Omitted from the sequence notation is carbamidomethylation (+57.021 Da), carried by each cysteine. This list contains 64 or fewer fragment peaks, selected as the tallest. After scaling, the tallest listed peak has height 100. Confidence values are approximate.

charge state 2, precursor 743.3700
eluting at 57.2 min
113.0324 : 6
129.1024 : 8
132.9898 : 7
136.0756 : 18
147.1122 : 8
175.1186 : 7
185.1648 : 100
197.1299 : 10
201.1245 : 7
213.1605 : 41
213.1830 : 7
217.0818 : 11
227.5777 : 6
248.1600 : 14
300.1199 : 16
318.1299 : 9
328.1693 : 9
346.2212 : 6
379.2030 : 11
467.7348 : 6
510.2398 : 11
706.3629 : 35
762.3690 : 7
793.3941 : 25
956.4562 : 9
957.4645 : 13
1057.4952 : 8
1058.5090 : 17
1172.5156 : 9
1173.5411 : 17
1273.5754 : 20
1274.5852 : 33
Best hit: LVTDTYSPVMMTK, almost certain
Mods: none | Formula: C65H108N14O21S2 | Theoretical neutral mass: 1484.7255 Da | Error: -0.0 ppm | Matched intensity: 75% | Taxon: Homo sapiens
Peak identities: 129.1024 = y1-H2O, 136.0756 = imm(Y), 147.1122 = y1, 185.1648 = a2, 197.1299 = int(PV), 201.1245 = int(VT), 213.1605 = b2, 217.0818 = int(TD), 248.1600 = y2, 300.1199 = int(TDT-H2O), 318.1299 = int(TDT), 328.1693 = int(PVM), 379.2030 = y3, 510.2398 = y4, 706.3629 = y6, 762.3690 = b7-H2O, 793.3941 = y7, 956.4562 = y8, 1057.4952 = y9, 1172.5156 = y10, 1273.5754 = y11

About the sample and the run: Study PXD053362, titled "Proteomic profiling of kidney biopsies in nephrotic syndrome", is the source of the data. The sample comes from Homo sapiens. Recorded for this sample: material: laser-microdissected kidney biopsy tissue (FFPE); clinical group: idiopathic nephrotic syndrome. The peptides come from proteins digested with trypsin. Instrument: Orbitrap Exploris 480; fragmentation: HCD.